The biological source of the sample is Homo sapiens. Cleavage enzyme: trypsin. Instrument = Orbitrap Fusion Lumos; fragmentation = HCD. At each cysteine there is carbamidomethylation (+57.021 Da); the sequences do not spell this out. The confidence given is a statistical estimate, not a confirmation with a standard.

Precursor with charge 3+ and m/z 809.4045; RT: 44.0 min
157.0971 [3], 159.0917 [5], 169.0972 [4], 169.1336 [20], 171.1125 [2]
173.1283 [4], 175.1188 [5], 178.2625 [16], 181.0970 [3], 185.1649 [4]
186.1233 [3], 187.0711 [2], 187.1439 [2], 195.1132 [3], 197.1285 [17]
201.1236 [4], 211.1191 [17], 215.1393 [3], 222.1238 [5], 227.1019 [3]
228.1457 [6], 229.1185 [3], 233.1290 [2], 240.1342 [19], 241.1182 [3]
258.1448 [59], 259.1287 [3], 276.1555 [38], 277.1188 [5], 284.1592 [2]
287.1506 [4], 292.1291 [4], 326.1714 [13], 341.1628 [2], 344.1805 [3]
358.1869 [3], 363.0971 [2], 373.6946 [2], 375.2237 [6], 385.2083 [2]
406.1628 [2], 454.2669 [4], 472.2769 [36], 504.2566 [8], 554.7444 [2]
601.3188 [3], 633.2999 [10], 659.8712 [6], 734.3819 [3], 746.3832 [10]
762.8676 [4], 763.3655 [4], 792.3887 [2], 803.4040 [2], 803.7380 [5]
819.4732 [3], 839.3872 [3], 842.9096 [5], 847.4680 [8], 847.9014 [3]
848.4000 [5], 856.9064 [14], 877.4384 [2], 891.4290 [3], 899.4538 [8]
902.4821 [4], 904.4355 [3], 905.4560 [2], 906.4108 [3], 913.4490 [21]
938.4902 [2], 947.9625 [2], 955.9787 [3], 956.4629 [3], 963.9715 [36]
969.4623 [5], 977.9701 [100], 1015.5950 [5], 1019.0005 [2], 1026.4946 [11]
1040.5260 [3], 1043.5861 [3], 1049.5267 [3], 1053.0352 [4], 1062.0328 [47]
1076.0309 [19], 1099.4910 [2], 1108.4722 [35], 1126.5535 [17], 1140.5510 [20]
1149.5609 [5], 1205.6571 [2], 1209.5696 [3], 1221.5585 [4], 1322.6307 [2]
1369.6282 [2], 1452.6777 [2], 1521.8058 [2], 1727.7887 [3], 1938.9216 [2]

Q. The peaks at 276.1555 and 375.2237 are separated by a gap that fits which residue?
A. Gap of 99.0682 observed, consistent with residue mass 99.0684 for valine (V).

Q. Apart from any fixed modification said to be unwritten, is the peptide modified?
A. Negative.

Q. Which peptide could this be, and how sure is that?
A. ARFEELCSDLFRSTLEPVEK
Conf.: almost certain

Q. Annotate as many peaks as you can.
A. 169.1336 (PV-CO internal); 187.1439 (TL-CO internal); 197.1285 (PV internal); 201.1236 (DL-CO internal); 211.1191 (b2-NH3); 215.1393 (TL internal); 227.1019 (EP internal); 228.1457 (b2); 229.1185 (DL internal); 258.1448 (y2-H2O); 259.1287 (y2-NH3); 276.1555 (y2); 277.1188 (FE internal); 326.1714 (EPV internal); 344.1805 (TLE internal); 358.1869 (b3-NH3); 363.0971 (CSD internal); 373.6946 (b6++); 375.2237 (y3); 406.1628 (FEE internal); 454.2669 (y4-H2O); 472.2769 (y4); 504.2566 (b4); 554.7444 (b9++); 601.3188 (y5); 633.2999 (b5); 659.8712 (y11++); 746.3832 (b6); 762.8676 (b12++); 763.3655 (b12++ isotope); 803.4040 (precursor-H2O+++); 803.7380 (precursor-NH3+++); 847.9014 (b14-H2O++); 848.4000 (b14-NH3++); 856.9064 (b14++); 902.4821 (y8); 904.4355 (b15-H2O++); 906.4108 (b7); 913.4490 (b15++); 969.4623 (b16-NH3++); 977.9701 (b16++); 1026.4946 (b17++); 1076.0309 (b18++); 1108.4722 (b9); 1140.5510 (b19++); 1205.6571 (y10); 1221.5585 (b10)